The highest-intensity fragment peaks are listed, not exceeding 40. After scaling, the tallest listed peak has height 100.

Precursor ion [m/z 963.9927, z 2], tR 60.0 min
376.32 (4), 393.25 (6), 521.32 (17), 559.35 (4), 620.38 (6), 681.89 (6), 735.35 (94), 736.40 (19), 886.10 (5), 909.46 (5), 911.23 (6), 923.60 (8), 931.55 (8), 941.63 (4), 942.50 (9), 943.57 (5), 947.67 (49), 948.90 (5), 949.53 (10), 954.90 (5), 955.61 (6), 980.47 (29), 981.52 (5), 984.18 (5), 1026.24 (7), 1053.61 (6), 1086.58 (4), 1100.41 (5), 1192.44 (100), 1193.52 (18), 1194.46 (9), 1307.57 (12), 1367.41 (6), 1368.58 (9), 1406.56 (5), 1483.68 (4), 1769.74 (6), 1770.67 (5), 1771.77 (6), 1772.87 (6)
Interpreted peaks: y1+ +K(tmt) 376.32, y5+ 909.46, y6+ +A 980.47, y8+ +PD 1192.44, y9+ +D 1307.57, y10+ +V 1406.56, b1+ +(tmt)-Y 393.25, b2+ +Q 521.32, b3+ +V 620.38, b4+ +D 735.35, b6+ +PD 947.67, parent-H2O++ 954.90, b4+ M+1 736.40, y6+ M+1 981.52, y8+ M+1 1193.52
Peptide call: (tmt)-YQVDPDAC(nem)FSAK(tmt)
ID confidence: 0.99
Modified residues: a TMT 6/10/11-plex tag on the N-terminus, N-ethylmaleimide on C8 and a TMT 6/10/11-plex tag on K12
Chemical formula: C81[13C]8H133N17[15N]2O26S
Precursor error: +5.7 ppm
Cleavages seen: 7 of 11
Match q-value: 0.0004
From protein: Non-selective voltage-gated ion channel VDAC1 (Vdac1, Q60932)
Measured neutral mass: 1925.971 Da
Order taken from the database: P5-D6, C8-A11

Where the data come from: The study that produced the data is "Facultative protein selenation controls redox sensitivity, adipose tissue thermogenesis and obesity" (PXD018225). The sample analysed here came from Mus musculus. Proteins were digested with trypsin. Note that the data were acquired on LTQ Orbitrap Velos with CID fragmentation. MS2 resolution: low (0.5 m/z tolerance).